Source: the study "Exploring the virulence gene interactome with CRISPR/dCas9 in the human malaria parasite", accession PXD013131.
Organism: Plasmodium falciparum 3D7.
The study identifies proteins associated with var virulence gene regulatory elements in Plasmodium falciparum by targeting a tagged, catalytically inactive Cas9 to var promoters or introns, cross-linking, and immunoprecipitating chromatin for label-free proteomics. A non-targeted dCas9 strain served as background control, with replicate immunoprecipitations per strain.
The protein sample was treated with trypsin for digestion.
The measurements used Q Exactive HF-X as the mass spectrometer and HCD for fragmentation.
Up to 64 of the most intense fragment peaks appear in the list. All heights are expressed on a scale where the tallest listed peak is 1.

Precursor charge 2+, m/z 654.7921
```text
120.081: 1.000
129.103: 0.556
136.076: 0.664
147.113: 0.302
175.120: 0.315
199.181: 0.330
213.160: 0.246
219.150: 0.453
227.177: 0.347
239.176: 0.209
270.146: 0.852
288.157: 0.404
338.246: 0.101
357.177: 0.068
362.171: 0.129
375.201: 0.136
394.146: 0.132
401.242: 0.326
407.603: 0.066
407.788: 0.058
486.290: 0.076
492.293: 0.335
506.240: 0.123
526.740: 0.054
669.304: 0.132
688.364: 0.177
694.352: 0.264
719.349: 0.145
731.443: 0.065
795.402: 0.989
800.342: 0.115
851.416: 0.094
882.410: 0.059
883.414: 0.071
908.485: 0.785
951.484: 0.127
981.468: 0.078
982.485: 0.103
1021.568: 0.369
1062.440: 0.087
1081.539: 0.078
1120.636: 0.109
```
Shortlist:
* VFDFMYMNNK - 0.99
Modified residues: none
Formula: C60H85N13O16S2
Theoretical neutral mass: 1307.5679 Da
Share of listed intensity explained: 34%
From protein: WD repeat-containing protein (PF3D7_1443400, Q8IL37)
Location: 466-475
Order not shown by the fragments: V1-F2
Assigned peaks:
m/z 147.113: y1
m/z 375.201: y3
m/z 506.240: y4
m/z 669.304: y5
m/z 800.342: y6
m/z 1062.440: y8
m/z 362.171: b3
m/z 129.103: y1-H2O
m/z 219.150: a2
m/z 394.146: int. DFM
m/z 120.081: F immonium
m/z 136.076: Y immonium